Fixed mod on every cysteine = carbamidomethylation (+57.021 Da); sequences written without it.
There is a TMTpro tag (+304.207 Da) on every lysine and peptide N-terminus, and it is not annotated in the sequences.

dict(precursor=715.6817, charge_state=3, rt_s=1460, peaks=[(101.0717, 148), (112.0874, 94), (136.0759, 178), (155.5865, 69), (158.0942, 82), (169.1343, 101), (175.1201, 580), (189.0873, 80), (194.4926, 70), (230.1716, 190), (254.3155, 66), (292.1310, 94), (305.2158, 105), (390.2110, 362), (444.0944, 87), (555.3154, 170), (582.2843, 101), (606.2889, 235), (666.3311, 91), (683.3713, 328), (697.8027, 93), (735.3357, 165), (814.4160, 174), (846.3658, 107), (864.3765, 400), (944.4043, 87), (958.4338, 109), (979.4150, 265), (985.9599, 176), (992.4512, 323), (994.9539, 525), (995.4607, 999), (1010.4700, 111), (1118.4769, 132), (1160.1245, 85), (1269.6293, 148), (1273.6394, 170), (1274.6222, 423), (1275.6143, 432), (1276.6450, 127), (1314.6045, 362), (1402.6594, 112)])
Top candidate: SYQMPVRDEESESQR (firm, 99%)
Modifications: only the fixed ones
Formula: C82[13C]7H142N24[15N]2O33S
Matched intensity: 49%
Backbone bonds with an ion: 9 of 14
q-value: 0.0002
Source protein: Protein phosphatase 1 regulatory subunit 12C (Ppp1r12c, Q3UMT1)
Precursor neutral mass: 2144.023 Da
Fragment matches: 175.1201 [y1+], 390.2110 [y3+], 606.2889 [y5+], 735.3357 [y6+], 864.3765 [y7+], 979.4150 [y8+], 666.3311 [y11++], 555.3154 [b2+], 683.3713 [b3+], 814.4160 [b4+], 985.9599 [b14++], 158.0942 [y1-NH3+], 846.3658 [y7-H2O+], 1118.4769 [y9-NH3+], 1314.6045 [y11-NH3+], 292.1310 [internal-YQ], 101.0717 [imm. Q], 112.0874 [imm. R-NH3], 136.0759 [imm. Y], 305.2158 [tag ion]

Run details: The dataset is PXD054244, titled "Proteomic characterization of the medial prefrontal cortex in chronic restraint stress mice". In terms of species, the sample is from Mus musculus. Sample conditions: material: medial prefrontal cortex. Enzymatic digestion was performed using trypsin. The instrument was Orbitrap Fusion Lumos.